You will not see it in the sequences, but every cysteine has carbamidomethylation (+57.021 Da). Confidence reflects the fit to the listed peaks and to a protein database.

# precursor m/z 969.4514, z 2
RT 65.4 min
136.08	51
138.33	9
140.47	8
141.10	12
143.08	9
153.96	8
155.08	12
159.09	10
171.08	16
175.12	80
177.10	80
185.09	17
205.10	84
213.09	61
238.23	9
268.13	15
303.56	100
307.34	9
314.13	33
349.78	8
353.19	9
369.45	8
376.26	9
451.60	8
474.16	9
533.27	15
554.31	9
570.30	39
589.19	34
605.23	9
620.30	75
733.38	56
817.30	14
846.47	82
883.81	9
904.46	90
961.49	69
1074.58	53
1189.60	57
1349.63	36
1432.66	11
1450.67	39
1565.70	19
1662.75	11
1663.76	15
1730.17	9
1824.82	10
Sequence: GFAPDTCDLDLLSSGVDR 0.99
Mods: only the fixed ones; Calculated monoisotopic mass: 1936.8837 Da; Mass error: +2.4 ppm; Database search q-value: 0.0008; Specificity: one end was not made by the enzyme; Stretches of unproven order: G1-F2, S14-D17
Peak identities:
175.12	y1
533.27	y5
620.30	y6
733.38	y7
846.47	y8
961.49	y9
1074.58	y10
1189.60	y11
1349.63	y12
1450.67	y13
1565.70	y14
1662.75	y15
205.10	b2
1432.66	y13-H2O
177.10	a2
185.09	int PD-CO
213.09	int PD
314.13	int PDT
474.16	int PDTC
589.19	int PDTCD
1663.76	y15 iso1

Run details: Biological source: Equus caballus. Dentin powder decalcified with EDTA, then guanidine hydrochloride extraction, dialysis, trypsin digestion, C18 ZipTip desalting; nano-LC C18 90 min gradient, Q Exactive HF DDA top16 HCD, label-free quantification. The sample: material: dentin. The digest was prepared with trypsin. Mass spectrometer: Q Exactive HF.